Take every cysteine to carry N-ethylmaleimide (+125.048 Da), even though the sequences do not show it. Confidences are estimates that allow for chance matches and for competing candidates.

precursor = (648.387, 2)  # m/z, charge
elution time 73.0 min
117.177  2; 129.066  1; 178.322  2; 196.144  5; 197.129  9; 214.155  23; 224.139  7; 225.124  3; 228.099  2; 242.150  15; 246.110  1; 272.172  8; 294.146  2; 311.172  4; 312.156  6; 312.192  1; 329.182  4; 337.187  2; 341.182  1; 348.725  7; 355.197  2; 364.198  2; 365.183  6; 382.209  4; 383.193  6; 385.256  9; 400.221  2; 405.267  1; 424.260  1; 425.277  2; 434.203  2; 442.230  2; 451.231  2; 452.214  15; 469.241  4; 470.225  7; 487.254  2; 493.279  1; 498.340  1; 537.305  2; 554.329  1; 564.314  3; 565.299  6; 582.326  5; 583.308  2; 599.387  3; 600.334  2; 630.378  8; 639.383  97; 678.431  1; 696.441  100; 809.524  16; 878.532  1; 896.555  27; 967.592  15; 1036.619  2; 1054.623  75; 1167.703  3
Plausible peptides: {"QLSASLPTILPR": "high, 99%"}
Mods: none
Chemical formula: C58H102N16O17
Share of listed intensity explained: 86%
Cleavages seen: 10 of 11
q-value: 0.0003
Observed mass: 1294.759 Da
Fragment assignments: 696.441 (y6), 639.383 (precursor-H2O++), 1054.623 (y10), 896.555 (y8), 214.155 (a2), 809.524 (y7), 967.592 (y9), 242.150 (b2), 385.256 (y3), 272.172 (y2), 348.725 (y6++), 470.225 (b5-NH3), 224.139 (b2-H2O), 312.156 (b3-NH3), 383.193 (b4-NH3), 582.326 (b6-H2O), 329.182 (b3), 311.172 (b3-H2O), 382.209 (b4-H2O), 469.241 (b5-H2O), 1167.703 (y11), 225.124 (b2-NH3), 599.387 (y5), 600.334 (b6), 228.099 (SAS-H2O internal), 583.308 (b6-NH3), 487.254 (b5), 1036.619 (y10-H2O), 425.277 (LPTI internal), 400.221 (b4), 246.110 (SAS internal), 678.431 (y6-H2O), 312.192 (LPT internal), 498.340 (y4), 405.267 (y7++)

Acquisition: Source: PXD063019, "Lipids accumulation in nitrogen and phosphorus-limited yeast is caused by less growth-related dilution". Species in the dataset: Yarrowia lipolytica and Rhodotorula toruloides. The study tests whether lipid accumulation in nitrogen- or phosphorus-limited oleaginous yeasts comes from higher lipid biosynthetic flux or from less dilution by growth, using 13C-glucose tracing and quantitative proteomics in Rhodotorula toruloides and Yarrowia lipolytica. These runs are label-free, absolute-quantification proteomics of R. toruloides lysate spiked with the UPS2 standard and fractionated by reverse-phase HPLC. Sample conditions: strain: IFO0880; material: cells; method: label-free data-dependent acquisition, Orbitrap Fusion Lumos. The proteins were cleaved with trypsin. Fragmentation used: HCD.